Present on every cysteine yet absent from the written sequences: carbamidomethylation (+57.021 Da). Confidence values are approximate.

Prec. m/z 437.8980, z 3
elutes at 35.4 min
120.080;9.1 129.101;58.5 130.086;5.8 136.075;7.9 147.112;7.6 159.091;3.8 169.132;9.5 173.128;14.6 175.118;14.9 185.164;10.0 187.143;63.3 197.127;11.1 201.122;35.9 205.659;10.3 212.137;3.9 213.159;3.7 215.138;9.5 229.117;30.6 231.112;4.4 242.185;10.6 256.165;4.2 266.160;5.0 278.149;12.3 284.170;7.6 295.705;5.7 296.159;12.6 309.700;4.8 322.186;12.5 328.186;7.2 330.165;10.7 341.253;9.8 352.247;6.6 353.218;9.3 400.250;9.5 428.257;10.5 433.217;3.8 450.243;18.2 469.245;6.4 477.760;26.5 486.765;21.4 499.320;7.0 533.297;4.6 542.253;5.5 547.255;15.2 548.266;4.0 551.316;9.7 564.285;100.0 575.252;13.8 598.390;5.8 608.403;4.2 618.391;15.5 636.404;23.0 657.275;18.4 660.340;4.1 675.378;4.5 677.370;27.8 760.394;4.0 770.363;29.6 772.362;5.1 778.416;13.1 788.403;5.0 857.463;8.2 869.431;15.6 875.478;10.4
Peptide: TLDLVLDEEHK
Certainty: 99%
Modified residues: none; Chemical formula: C57H94N14O21; Protein match: BTB domain-containing protein (CELE_R10E4.1, Q21899); Residues: 27-37; Taxon: Caenorhabditis elegans
What each peak is: y1-H2O 129.10, y1-NH3 130.09, y1 147.11, a2 187.14, b2-H2O 197.13, b2 215.14, y2-H2O 266.16, y2 284.17, DLV internal 328.19, b3 330.17, y4 542.25, y5 657.28, y6 770.36, y7 869.43

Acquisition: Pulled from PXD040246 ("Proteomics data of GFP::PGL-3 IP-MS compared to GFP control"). Species sampled: Caenorhabditis elegans. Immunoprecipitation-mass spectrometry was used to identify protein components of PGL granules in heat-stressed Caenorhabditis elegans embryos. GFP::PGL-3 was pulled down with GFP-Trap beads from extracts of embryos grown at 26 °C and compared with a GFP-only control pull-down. Recorded for this sample: material: embryos; treatment: heat stress (26 °C); extract: GFP-Trap immunoprecipitation. Cleavage enzyme: trypsin. The measurements used Orbitrap Exploris 480 as the mass spectrometer and HCD for fragmentation.